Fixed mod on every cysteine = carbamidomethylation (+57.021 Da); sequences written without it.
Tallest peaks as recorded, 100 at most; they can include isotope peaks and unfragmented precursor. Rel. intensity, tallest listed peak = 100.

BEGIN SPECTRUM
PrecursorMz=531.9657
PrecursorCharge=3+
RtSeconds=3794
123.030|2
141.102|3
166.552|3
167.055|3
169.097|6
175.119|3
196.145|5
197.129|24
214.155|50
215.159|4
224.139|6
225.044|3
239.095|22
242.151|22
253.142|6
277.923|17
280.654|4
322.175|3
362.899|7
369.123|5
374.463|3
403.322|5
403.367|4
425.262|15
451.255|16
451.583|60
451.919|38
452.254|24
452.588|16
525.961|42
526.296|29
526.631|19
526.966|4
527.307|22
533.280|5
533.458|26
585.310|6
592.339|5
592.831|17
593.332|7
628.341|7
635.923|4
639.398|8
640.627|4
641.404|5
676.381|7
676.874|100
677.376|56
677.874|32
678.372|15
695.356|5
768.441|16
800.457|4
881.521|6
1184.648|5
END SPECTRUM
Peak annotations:
  141.102 PA-CO internal
  169.097 PA internal
  175.119 y1
  214.155 a2
  215.159 a2 isotope
  224.139 b2-H2O
  242.151 b2
  322.175 b3-NH3
  425.262 y3
  451.583 y12+++
  451.919 y12+++ isotope
  452.254 y12+++ 2nd isotope
  452.588 y12+++ 3rd isotope
  525.961 precursor-H2O+++
  526.296 precursor-H2O+++ isotope
  526.631 precursor-H2O+++ 2nd isotope
  526.966 precursor-H2O+++ 3rd isotope
  527.307 y9++
  585.310 PAMTAL internal
  592.831 y10++
  593.332 y10++ isotope
  628.341 y11++
  639.398 y5
  676.874 y12++
  677.376 y12++ isotope
  677.874 y12++ 2nd isotope
  678.372 y12++ 3rd isotope
  695.356 b7-H2O
  768.441 y6
  881.521 y7
  1184.648 y10
Top candidate: QLPAMTALQ[Deamidated]TLHLR - 99%
PTMs: deamidation on Q9 | Monoisotopic mass: 1592.8708 Da | Protein's organism: Homo sapiens | Order not fixed by the main ion series: Q1-L2, T6-A7, T10-L11, H12-L13

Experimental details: Biological source: Homo sapiens. The enzyme used for digestion was trypsin. Acquired with HCD fragmentation.